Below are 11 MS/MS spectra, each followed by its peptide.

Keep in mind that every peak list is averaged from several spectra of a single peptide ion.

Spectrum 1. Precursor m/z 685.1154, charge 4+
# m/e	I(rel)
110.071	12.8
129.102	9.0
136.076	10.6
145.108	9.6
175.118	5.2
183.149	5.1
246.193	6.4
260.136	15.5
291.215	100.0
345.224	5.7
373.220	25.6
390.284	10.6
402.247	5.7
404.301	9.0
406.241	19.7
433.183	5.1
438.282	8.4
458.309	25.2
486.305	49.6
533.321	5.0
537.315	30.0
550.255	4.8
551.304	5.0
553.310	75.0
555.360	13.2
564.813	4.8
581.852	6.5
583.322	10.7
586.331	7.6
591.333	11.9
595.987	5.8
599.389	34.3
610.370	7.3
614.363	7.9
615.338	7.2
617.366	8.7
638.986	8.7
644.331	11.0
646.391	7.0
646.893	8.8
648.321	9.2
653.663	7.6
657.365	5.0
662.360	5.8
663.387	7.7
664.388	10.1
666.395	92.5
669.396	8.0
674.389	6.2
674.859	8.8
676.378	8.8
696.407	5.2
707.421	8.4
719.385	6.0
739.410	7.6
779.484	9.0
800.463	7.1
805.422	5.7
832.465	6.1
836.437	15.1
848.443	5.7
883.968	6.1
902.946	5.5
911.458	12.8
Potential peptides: {"[iTRAQ4plex]-DLIISNNQDTIHTPDHIIFDK[iTRAQ4plex]": "almost certain, 99%"}
Bonds covered: 14 of 20
Peak annotations: 110.07 = immonium H, 145.11 = intact tag, 260.14 = b1+, 291.22 = y1+, 345.22 = a2+, 373.22 = b2+, 406.24 = y2+, 458.31 = a3+, 486.31 = b3+, 553.31 = y3+, 564.81 = y8++, 599.39 = b4+, 615.34 = y9++, 653.66 = b16+++, 666.40 = y4+, 674.86 = y10-H2O++, 779.48 = y5+, 800.46 = b6+, 805.42 = b13++, 848.44 = y13++, 902.95 = b15-NH3++, 911.46 = b15++

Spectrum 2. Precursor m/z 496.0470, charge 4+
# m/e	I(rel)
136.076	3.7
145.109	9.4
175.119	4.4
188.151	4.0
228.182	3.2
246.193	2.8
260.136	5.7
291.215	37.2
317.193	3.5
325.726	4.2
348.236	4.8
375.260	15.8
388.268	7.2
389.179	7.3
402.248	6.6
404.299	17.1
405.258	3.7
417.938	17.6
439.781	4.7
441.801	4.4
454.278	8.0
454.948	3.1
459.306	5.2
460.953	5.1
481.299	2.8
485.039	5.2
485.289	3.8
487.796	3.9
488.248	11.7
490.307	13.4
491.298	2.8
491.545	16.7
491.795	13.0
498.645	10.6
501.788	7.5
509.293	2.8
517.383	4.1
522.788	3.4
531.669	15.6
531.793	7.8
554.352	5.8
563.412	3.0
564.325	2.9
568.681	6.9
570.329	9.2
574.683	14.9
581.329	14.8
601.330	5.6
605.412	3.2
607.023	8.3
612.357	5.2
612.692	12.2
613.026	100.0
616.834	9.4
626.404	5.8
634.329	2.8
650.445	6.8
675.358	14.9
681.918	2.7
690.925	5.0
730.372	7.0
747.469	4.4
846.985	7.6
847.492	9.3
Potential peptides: {"[iTRAQ4plex]-DEVIEK[iTRAQ4plex]TEVSK[iTRAQ4plex]K[iTRAQ4plex]": "almost certain, 99%"}
Bonds covered: 11 of 11
Peak annotations: 145.11 = intact tag, 260.14 = b1+, 291.22 = y1+, 325.73 = y3++, 375.26 = y4++, 389.18 = b2+, 402.25 = int. EK[iTRAQ4plex], 417.94 = y7+++, 439.78 = y5++, 459.31 = int. VSK[iTRAQ4plex], 460.95 = y8+++, 481.30 = y6-H2O++, 488.25 = b3+, 490.31 = y6++, 491.55 = precursor-H2O++++, 491.80 = precursor-NH3++++, 498.65 = y9+++, 501.79 = b6++, 531.67 = y10+++, 563.41 = y2+, 564.33 = b11+++, 574.68 = y11+++, 601.33 = b4+, 616.83 = b8++, 626.40 = y7++, 650.45 = y3+, 681.92 = y8-H2O++, 690.93 = y8++, 730.37 = b5+, 747.47 = y9++

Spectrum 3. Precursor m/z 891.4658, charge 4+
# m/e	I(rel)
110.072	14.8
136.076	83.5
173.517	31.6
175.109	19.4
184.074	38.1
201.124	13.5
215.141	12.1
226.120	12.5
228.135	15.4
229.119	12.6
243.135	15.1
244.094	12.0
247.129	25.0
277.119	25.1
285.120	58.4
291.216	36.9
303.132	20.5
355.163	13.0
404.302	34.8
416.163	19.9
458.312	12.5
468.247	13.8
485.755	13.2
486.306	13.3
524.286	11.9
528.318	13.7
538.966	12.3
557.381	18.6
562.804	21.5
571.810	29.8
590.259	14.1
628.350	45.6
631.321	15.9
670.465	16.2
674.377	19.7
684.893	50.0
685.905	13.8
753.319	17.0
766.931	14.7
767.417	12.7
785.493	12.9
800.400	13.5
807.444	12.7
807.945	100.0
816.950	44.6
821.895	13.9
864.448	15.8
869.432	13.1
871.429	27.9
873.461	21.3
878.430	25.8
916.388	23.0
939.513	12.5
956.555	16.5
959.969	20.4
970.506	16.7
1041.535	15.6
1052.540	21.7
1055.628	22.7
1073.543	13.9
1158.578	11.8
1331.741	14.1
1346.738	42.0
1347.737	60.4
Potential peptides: {"[iTRAQ4plex]-FILSNGHASALLYTMLYLTEQGLSM[Oxidation]EDLK[iTRAQ4plex]": "highly likely, 90%"}
Bonds covered: 7 of 28
Peak annotations: 110.07 = immonium H, 136.08 = immonium Y, 291.22 = y1+, 404.30 = y2+, 562.80 = b10-H2O++, 571.81 = b10++, 628.35 = b11++, 684.89 = b12++, 807.95 = b14-H2O++, 816.95 = b14++, 873.46 = b15-H2O++, 1052.54 = y8+

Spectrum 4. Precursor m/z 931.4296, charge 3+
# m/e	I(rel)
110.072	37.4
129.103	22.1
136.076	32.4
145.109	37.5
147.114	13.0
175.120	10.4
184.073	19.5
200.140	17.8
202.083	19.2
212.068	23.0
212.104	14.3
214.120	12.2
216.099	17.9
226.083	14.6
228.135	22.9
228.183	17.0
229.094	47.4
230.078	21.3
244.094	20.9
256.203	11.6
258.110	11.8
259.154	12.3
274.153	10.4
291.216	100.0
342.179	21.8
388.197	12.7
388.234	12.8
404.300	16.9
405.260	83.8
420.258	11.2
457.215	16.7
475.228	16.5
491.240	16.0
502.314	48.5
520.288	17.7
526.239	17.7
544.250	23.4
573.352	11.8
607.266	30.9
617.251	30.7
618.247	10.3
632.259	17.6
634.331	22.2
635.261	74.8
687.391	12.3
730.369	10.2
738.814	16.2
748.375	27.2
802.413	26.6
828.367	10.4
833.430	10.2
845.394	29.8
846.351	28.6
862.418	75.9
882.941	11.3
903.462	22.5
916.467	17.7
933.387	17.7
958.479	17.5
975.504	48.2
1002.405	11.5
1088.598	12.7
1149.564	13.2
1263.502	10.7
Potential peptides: {"[iTRAQ4plex]-ENSC[Carbamidomethyl]PNSSNENVNNLINNNDNK[iTRAQ4plex]": "almost certain, 99%"}
Bonds covered: 14 of 21
Peak annotations: 145.11 = intact tag, 184.07 = int. NS-H2O, 200.14 = int. NL-CO, 202.08 = int. NS, 212.10 = int. PN, 214.12 = int. NV, 216.10 = int. NE-CO, 226.08 = int. NE-H2O, 228.14 = int. NL, 229.09 = int. NN, 230.08 = int. ND, 244.09 = int. NE, 274.15 = b1+, 291.22 = y1+, 342.18 = int. NNL, 388.20 = b2+, 388.23 = y2-NH3+, 405.26 = y2+, 457.22 = b3-H2O+, 475.23 = b3+, 520.29 = y3+, 607.27 = a4+, 617.25 = b4-H2O+, 618.25 = b4-H2O+ 13C, 634.33 = y4+, 635.26 = b4+, 730.37 = y5-H2O+, 748.38 = y5+, 845.39 = y6-NH3+, 846.35 = b6+, 862.42 = y6+, 933.39 = b7+, 958.48 = y7-NH3+, 975.50 = y7+, 1002.41 = b8-H2O+, 1263.50 = b10+

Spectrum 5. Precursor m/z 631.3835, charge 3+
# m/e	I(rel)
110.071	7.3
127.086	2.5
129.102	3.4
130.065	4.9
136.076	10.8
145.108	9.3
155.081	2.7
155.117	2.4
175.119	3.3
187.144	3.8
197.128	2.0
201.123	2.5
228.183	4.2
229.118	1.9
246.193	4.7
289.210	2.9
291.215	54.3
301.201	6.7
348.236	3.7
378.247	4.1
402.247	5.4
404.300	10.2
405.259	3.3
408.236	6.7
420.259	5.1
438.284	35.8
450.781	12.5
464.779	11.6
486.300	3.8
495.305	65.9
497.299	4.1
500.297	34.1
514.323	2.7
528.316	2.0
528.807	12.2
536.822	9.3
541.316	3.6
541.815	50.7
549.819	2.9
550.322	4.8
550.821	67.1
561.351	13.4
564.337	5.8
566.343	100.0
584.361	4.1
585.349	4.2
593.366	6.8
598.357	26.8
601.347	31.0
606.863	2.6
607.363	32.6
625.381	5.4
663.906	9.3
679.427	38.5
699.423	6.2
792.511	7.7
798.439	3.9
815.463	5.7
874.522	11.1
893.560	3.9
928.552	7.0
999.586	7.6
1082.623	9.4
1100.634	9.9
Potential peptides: {"[iTRAQ4plex]-GGVRPFGIATLIAGFK[iTRAQ4plex]": "almost certain, 99%"}
Bonds covered: 11 of 15
Peak annotations: 145.11 = intact tag, 291.22 = y1+, 408.24 = b7++, 438.28 = y2+, 464.78 = b8++, 495.31 = y3+, 497.30 = b4-NH3+, 500.30 = b9++, 514.32 = b4+, 541.82 = b10-H2O++, 550.82 = b10++, 564.34 = y15+++, 566.34 = y4+, 593.37 = b5-H2O+, 598.36 = b11-H2O++, 607.36 = b11++, 625.38 = precursor-H2O+++, 663.91 = b12++, 679.43 = y5+, 699.42 = b13++, 792.51 = y6+, 798.44 = b7-NH3+, 815.46 = b7+, 893.56 = y7+, 928.55 = b8+, 999.59 = b9+, 1082.62 = b10-H2O+, 1100.63 = b10+

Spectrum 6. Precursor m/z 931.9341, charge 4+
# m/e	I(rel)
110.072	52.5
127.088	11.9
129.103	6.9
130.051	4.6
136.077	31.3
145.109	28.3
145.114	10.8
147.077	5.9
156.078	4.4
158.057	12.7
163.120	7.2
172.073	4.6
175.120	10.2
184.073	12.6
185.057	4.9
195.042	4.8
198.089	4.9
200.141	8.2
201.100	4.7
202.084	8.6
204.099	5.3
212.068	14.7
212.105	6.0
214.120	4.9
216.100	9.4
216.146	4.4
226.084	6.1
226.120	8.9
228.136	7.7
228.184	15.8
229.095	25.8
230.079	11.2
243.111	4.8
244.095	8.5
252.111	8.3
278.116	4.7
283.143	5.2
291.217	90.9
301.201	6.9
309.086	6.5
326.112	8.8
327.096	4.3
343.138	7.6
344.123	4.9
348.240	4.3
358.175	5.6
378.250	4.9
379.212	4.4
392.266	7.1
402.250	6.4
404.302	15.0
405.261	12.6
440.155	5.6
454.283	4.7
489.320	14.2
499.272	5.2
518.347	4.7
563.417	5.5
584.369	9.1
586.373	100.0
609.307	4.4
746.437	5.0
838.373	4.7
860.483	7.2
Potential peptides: {"[iTRAQ4plex]-AYTENDNDTTSC[Carbamidomethyl]SK[iTRAQ4plex]ENVAFYEHNNNNLK[iTRAQ4plex]": "highly likely, 90%"}
Bonds covered: 10 of 27
Peak annotations: 110.07 = immonium H, 136.08 = immonium Y, 145.11 = intact tag, 216.15 = b1+, 291.22 = y1+, 343.14 = int. NNN, 344.12 = int. NDN, 379.21 = b2+, 404.30 = y2+, 499.27 = y7++, 518.35 = y3+, 609.31 = b4+, 746.44 = y5+, 838.37 = b6+, 860.48 = y6+

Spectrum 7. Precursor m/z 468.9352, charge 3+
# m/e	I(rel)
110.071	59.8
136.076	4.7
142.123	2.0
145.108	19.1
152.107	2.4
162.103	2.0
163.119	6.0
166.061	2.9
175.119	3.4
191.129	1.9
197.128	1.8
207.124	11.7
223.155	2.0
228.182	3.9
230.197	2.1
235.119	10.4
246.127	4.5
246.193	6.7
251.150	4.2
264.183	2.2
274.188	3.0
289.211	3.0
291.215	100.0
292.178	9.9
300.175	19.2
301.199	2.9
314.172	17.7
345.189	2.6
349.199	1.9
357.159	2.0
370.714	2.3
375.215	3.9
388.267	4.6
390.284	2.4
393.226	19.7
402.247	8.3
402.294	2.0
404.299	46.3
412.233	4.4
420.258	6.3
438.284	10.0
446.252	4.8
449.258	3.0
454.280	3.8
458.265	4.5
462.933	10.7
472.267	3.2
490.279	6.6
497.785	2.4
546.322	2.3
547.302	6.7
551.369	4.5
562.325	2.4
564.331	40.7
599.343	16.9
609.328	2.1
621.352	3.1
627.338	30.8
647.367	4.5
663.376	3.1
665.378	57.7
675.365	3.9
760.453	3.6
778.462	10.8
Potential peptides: {"[iTRAQ4plex]-FTPHLTC[Carbamidomethyl]IK[iTRAQ4plex]": "almost certain, 99%"}
Bonds covered: 8 of 8
Peak annotations: 110.07 = immonium H, 145.11 = intact tag, 207.12 = int. PH-CO, 223.16 = int. HL-CO, 235.12 = int. PH, 251.15 = int. HL, 264.18 = a1+, 274.19 = y1-NH3+, 291.22 = y1+, 292.18 = b1+, 314.17 = b4++, 370.71 = b5++, 375.22 = b2-H2O+, 393.23 = b2+, 404.30 = y2+, 412.23 = b6-H2O++, 449.26 = y6-H2O++, 458.27 = y6++, 462.93 = precursor-H2O+++, 472.27 = b3-H2O+, 490.28 = b3+, 497.79 = y7-H2O++, 546.32 = y3-H2O+, 547.30 = y3-NH3+, 564.33 = y3+, 599.34 = a4+, 609.33 = b4-H2O+, 627.34 = b4+, 647.37 = y4-H2O+, 665.38 = y4+, 760.45 = y5-H2O+, 778.46 = y5+

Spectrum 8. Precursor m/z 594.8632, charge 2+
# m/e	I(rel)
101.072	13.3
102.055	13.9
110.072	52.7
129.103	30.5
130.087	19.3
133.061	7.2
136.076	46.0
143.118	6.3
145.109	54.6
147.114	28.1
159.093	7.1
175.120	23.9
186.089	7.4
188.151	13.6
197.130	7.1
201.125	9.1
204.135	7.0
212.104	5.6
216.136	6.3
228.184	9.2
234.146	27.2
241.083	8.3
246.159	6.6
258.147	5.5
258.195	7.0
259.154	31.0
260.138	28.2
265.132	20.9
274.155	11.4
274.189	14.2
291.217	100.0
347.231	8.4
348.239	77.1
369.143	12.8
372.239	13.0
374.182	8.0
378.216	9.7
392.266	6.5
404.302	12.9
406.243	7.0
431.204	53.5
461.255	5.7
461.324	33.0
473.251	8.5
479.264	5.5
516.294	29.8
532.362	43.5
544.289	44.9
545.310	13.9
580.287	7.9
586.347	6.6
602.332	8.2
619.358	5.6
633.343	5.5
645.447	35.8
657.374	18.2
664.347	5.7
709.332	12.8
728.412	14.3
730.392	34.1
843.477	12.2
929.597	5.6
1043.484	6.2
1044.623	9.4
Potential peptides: {"[iTRAQ4plex]-DNGIIAIGK[iTRAQ4plex]": "almost certain, 99%"}
Bonds covered: 8 of 8
Peak annotations: 145.11 = intact tag, 260.14 = b1+, 274.19 = y1-NH3+, 291.22 = y1+, 348.24 = y2+, 374.18 = b2+, 431.20 = b3+, 461.32 = y3+, 516.29 = a4+, 532.36 = y4+, 544.29 = b4+, 645.45 = y5+, 657.37 = b5+, 728.41 = b6+, 929.60 = y8+

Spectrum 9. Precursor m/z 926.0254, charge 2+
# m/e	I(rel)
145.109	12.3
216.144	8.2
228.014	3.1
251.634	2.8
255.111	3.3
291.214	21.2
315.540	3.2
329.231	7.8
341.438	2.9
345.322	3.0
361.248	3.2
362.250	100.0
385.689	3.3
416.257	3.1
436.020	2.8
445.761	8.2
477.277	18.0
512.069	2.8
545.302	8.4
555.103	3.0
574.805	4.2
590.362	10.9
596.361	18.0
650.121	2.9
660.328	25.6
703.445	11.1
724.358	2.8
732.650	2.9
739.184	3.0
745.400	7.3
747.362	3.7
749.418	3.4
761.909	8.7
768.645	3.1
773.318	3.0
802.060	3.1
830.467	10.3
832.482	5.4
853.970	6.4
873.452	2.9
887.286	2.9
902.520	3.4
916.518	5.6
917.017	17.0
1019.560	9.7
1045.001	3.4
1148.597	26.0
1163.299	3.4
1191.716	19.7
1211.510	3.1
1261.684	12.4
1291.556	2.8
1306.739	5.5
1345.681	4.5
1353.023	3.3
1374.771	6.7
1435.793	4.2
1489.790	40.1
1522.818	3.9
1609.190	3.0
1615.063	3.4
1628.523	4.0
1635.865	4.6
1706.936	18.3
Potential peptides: {"[iTRAQ4plex]-ALSEDSK[iTRAQ4plex]EIIDAK[iTRAQ4plex]": "almost certain, 99%"}
Bonds covered: 12 of 12
Peak annotations: 145.11 = intact tag, 216.14 = b1+, 291.21 = y1+, 329.23 = b2+, 362.25 = y2+, 416.26 = b3+, 477.28 = y3+, 545.30 = b4+, 574.81 = b8++, 590.36 = y4+, 596.36 = y8++, 660.33 = b5+, 703.45 = y5+, 745.40 = b11++, 747.36 = b6+, 761.91 = y11++, 832.48 = y6+, 917.02 = precursor-H2O++, 1019.56 = b7+, 1148.60 = b8+, 1191.72 = y8+, 1261.68 = b9+, 1306.74 = y9+, 1374.77 = b10+, 1435.79 = y10+, 1489.79 = b11+, 1522.82 = y11+

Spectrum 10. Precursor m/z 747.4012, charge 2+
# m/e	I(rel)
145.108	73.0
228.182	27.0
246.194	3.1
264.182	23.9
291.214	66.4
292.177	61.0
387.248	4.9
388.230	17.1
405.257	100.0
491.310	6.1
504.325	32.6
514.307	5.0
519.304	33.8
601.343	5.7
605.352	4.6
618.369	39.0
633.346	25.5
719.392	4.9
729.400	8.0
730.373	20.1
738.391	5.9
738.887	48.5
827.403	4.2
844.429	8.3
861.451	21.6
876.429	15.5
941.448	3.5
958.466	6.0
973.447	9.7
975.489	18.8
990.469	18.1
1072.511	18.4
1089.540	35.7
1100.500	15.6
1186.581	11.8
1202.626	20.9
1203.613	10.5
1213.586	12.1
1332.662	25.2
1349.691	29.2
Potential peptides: {"[iTRAQ4plex]-FLNNNENVNK[iTRAQ4plex]": "almost certain, 99%"}
Bonds covered: 8 of 9
Peak annotations: 145.11 = intact tag, 264.18 = a1+, 291.21 = y1+, 292.18 = b1+, 387.25 = b2-H2O+, 388.23 = y2-NH3+, 405.26 = b2+, 491.31 = a3+, 504.33 = y3+, 519.30 = b3+, 601.34 = y4-NH3+, 605.35 = a4+, 618.37 = y4+, 633.35 = b4+, 738.39 = precursor-H2O++, 738.89 = precursor-NH3++, 844.43 = y6-NH3+, 861.45 = y6+, 876.43 = b6+, 958.47 = y7-NH3+, 973.45 = b7-NH3+, 975.49 = y7+, 990.47 = b7+, 1072.51 = b8-NH3+, 1089.54 = b8+, 1202.63 = y9+, 1203.61 = y9+ 13C

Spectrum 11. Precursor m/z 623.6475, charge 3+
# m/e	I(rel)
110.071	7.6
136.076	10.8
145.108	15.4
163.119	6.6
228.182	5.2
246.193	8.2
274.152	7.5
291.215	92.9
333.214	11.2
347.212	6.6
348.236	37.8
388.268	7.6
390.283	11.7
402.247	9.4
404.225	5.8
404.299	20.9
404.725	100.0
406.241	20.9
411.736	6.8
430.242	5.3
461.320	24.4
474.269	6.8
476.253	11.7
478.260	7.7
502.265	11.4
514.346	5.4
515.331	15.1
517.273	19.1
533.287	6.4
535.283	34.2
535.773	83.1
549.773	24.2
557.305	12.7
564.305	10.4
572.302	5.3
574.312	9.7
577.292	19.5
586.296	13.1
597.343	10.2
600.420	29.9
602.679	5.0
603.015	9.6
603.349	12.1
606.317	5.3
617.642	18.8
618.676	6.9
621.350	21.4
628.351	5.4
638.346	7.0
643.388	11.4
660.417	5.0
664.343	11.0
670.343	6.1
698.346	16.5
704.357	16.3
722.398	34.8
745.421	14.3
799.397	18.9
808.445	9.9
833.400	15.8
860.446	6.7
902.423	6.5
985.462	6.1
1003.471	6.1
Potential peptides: {"[iTRAQ4plex]-EK[iTRAQ4plex]FDFDTYEDK[iTRAQ4plex]": "almost certain, 99%"}
Bonds covered: 9 of 10
Peak annotations: 136.08 = immonium Y, 145.11 = intact tag, 274.15 = b1+, 291.22 = y1+, 347.21 = b3++, 404.73 = b4++, 406.24 = y2+, 478.26 = b5++, 517.27 = y3-H2O+, 535.28 = y3+, 535.77 = b6++, 577.29 = b7-H2O++, 586.30 = b7++, 617.64 = precursor-H2O+++, 698.35 = y4+, 799.40 = y5+, 808.45 = b4+

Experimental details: The sample material stems from Plasmodium falciparum. Fragmentation | HCD.